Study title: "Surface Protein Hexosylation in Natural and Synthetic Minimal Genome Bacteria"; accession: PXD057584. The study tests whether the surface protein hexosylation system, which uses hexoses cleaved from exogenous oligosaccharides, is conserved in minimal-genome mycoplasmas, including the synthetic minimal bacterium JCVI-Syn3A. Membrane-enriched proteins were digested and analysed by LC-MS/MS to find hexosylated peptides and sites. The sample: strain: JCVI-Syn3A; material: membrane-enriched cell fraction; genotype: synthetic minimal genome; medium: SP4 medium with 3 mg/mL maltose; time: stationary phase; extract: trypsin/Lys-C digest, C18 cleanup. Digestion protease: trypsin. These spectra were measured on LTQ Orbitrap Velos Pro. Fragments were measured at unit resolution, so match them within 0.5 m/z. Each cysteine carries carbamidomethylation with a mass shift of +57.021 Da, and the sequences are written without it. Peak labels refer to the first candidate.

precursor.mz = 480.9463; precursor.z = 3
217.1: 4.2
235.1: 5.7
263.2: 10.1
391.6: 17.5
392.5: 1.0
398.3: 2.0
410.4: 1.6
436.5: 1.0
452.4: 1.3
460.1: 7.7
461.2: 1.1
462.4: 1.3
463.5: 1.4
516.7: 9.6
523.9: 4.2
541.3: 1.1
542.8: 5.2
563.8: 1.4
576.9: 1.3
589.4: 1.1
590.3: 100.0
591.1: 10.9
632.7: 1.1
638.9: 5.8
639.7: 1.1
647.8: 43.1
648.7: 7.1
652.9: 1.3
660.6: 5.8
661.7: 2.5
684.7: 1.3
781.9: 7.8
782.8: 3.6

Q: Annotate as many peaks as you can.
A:
- y7+, 781.9
- y7++, 391.6
- y8++, 460.1
- y9++, 516.7
- y10++, 590.3
- y11++, 647.8
- b2+, 263.2
- b5+, 660.6
- b5+ isotope, 661.7
- y7+ isotope, 782.8

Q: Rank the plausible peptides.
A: FDFLHPPITLLK - 0.99

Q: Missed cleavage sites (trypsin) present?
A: No missed cleavages.

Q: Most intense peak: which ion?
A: Peak m/z 590.3 -> y10++: the last 10 residues (FLHPPITLLK), charge 2+.